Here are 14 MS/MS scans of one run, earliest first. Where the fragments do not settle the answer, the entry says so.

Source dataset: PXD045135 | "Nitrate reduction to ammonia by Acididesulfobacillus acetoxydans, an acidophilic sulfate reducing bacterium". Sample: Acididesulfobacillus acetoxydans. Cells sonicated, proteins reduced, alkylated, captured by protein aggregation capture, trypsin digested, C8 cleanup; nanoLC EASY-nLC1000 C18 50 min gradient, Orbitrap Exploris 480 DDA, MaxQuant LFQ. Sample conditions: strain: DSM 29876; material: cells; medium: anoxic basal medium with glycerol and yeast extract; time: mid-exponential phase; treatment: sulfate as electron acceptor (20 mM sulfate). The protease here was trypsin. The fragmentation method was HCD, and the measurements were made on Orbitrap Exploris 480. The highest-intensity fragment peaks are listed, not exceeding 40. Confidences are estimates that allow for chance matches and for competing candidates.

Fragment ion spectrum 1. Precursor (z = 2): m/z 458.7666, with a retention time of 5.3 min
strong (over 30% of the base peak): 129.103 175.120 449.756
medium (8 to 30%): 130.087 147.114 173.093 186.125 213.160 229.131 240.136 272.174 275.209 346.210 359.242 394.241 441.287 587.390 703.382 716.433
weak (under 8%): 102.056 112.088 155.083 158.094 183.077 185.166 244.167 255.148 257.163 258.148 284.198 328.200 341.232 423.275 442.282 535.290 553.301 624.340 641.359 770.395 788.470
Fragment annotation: 147.114 -> y1; 346.210 -> y3; 587.390 -> y5; 716.433 -> y6; 394.241 -> y7^2; 129.103 -> y1-H2O; 130.087 -> y1-NH3; 257.163 -> y2-H2O; 258.148 -> y2-NH3; 328.200 -> y3-H2O; 441.287 -> y4-H2O; 183.077 -> b2-H2O; 553.301 -> b5-H2O; 624.340 -> b6-H2O; 102.056 -> a1; 173.093 -> a2; 449.756 -> precursor-H2O^2
Assignment: EAEKLAQK
Assignment confidence: strong
Calculated mass: 915.5025 Da
Backbone bonds with an ion: 5 of 7
Species: Acididesulfobacillus acetoxydans

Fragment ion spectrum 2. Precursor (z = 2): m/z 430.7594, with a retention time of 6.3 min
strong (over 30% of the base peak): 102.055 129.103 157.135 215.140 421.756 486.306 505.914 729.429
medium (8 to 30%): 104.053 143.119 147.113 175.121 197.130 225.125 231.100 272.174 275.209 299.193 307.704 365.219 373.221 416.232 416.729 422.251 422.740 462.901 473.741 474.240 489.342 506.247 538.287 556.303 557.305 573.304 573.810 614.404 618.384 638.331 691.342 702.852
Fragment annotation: 147.113 -> y1; 275.209 -> y2; 489.342 -> y4; 618.384 -> y5; 129.103 -> y1-H2O; 225.125 -> b2-H2O; 102.055 -> a1; 215.140 -> a2; 421.756 -> precursor-H2O^2; 422.251 -> precursor-NH3^2
Assignment: ELETLKK
Assignment confidence: moderate

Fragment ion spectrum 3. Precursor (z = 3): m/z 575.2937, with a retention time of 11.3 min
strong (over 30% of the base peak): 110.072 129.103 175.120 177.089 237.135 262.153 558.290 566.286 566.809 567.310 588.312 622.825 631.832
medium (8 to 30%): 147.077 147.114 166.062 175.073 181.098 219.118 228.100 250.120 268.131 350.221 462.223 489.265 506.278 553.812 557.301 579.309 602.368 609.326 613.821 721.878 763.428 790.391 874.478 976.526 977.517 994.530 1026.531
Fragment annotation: -
Assignment: no confident match

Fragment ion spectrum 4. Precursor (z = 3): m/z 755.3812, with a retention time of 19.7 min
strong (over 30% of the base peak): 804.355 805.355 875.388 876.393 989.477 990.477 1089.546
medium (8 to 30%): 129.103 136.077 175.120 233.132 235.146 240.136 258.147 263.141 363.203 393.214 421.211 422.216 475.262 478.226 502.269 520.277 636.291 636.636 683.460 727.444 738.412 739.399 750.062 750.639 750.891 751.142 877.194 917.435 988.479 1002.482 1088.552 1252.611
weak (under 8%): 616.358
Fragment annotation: -
Assignment: unidentified
Several fragments fit a peptide of similar m/z: GTVYVLAPNDDTSR/2 at m/z 754.38, with 175.120 -> y1; 258.147 -> b3; 421.211 -> b4; 478.226 -> y4; 520.277 -> b5; 875.388 -> y8

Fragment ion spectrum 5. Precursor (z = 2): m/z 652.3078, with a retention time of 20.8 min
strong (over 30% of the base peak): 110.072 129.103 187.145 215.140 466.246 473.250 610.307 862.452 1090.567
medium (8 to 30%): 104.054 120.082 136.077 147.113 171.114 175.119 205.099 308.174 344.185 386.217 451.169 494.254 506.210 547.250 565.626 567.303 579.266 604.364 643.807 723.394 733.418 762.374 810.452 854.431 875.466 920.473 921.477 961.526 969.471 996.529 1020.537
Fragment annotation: -
Assignment: no peptide assigned
Several fragments fit a peptide of similar m/z: FGMDMIHSPNR/2 at m/z 652.80, with 175.119 -> y1; 205.099 -> b2; 386.217 -> y3; 473.250 -> y4; 610.307 -> y5; 723.394 -> y6; 854.431 -> y7

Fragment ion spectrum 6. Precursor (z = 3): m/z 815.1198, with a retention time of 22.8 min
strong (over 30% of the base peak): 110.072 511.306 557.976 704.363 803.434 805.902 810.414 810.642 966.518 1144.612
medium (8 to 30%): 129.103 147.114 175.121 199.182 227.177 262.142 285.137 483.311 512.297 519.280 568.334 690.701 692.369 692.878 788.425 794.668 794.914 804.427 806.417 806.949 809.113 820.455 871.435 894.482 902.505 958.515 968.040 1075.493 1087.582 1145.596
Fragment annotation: -
Assignment: not identified

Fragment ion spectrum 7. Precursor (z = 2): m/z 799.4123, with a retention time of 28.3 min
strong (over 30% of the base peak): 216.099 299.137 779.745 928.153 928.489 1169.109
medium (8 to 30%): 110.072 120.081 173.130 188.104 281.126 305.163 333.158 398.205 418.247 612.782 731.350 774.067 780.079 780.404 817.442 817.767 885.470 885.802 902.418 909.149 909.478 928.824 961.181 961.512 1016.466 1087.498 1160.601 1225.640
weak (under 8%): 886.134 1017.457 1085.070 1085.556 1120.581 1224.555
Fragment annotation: -
Assignment: no peptide assigned

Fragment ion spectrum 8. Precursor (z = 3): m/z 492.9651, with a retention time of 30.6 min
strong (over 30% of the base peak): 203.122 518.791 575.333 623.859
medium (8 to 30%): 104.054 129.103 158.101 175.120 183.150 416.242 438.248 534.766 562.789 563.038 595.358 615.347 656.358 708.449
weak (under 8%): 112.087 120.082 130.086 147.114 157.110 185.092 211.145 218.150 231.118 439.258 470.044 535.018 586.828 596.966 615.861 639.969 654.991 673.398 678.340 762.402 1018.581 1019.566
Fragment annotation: 147.114 -> y1; 438.248 -> y4; 656.358 -> y6; 595.358 -> b5; 708.449 -> b6; 129.103 -> y1-H2O; 130.086 -> y1-NH3; 175.120 -> b3-H2O^2; 112.087 -> imm(R-NH3); 120.082 -> imm(F)
Assignment: RLPLDLLAFPGHK
Assignment confidence: strong
Calculated mass: 1475.8613 Da
Backbone bonds with an ion: 5 of 12
Species: Acididesulfobacillus acetoxydans

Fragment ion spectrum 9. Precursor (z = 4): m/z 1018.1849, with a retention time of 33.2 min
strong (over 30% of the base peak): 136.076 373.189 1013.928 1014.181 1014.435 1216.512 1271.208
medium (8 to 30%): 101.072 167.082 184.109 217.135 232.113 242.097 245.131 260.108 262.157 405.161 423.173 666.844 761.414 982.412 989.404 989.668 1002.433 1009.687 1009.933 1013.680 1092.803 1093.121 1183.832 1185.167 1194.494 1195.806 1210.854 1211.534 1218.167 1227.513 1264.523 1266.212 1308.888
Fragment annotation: -
Assignment: no reliable match

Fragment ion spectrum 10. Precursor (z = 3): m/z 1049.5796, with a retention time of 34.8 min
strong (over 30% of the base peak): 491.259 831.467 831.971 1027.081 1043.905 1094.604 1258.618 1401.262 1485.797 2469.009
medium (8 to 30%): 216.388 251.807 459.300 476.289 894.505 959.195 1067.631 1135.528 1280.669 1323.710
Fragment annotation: -
Assignment: unknown

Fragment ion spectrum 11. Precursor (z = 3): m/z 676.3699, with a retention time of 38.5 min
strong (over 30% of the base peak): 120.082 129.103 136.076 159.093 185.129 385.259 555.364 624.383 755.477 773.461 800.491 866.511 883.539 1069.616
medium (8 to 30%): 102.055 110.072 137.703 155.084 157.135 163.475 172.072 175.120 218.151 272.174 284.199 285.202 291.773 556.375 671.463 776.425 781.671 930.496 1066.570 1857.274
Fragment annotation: 175.120 -> y1; 272.174 -> y2; 385.259 -> y3; 624.383 -> y6; 185.129 -> b2; 157.135 -> a2; 102.055 -> imm(E); 120.082 -> imm(F)
Assignment: ALAATGFEAEILTDPAALPR
Assignment confidence: strong
Calculated mass: 2026.0735 Da
Backbone bonds with an ion: 5 of 19
Species: Acididesulfobacillus acetoxydans
Likely co-fragmented peptide: IAVWQSLGILPR/2 at m/z 676.91, with 284.199 -> b3; 555.364 -> y5; 755.477 -> y7; 883.539 -> y8; 1069.616 -> y9

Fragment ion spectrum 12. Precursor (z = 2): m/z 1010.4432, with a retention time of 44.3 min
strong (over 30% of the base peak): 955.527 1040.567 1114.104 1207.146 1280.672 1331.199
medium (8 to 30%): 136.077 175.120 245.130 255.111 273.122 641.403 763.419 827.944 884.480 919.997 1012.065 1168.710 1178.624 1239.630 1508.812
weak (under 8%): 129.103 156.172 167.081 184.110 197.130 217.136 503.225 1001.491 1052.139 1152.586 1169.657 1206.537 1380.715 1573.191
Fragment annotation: 503.225 -> b4; 129.103 -> y1-H2O; 136.077 -> imm(Y)
Assignment: EEMLNSVWGEDYFGDTK
Assignment confidence: very weak

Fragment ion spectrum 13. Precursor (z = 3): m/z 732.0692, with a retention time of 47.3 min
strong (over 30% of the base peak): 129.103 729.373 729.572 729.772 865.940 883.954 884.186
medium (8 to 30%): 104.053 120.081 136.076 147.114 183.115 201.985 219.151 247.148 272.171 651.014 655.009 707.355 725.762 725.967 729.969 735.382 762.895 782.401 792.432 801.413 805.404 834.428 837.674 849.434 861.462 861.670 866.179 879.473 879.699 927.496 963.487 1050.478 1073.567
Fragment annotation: -
Assignment: none found

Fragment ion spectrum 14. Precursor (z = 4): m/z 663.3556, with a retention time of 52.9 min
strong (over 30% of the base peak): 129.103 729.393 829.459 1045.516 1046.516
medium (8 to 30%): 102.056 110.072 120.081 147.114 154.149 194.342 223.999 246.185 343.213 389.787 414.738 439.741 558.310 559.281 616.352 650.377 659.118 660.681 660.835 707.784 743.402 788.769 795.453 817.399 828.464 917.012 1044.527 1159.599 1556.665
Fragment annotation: -
Assignment: unknown